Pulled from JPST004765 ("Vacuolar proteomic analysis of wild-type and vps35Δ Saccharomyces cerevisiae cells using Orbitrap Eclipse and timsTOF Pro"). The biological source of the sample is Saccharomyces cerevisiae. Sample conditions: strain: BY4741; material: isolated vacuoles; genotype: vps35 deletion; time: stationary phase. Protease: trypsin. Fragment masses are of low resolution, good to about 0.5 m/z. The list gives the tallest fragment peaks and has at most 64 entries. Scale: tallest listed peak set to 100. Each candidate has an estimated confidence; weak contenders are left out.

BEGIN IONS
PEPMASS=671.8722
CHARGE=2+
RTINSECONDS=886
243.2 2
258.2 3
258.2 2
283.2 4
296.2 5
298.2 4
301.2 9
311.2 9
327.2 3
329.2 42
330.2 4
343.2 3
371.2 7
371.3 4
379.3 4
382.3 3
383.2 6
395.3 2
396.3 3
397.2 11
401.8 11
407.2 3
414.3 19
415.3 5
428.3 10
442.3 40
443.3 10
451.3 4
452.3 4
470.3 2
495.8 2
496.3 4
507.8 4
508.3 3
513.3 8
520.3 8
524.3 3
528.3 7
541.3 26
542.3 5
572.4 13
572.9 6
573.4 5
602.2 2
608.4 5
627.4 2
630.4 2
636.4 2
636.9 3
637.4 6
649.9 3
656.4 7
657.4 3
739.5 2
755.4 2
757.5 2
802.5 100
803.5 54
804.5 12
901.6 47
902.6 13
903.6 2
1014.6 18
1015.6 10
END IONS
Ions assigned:
- 407.2: y3+ +MEK
- 520.3: y4+ +L
- 802.5: y6+ +PK(+57.02)
- 401.8: y6++
- 901.6: y7+ +V
- 451.3: y7++
- 1014.6: y8+ +I
- 507.8: y8++
- 572.4: y9++ +E
- 636.4: y11++ +GA
- 329.2: b4+
- 442.3: b5+ +I
- 541.3: b6+ +V
- 258.2: y2-H2O+
- 311.2: b4-H2O+
- 301.2: a4+
- 414.3: a5+
- 513.3: a6+
- 443.3: b5+ iso1
- 542.3: b6+ iso1
- 803.5: y6+ iso1
- 902.6: y7+ iso1
- 1015.6: y8+ iso1
Leading candidate: AGAEIVPK(+57.02)LMEK (prob. 0.70)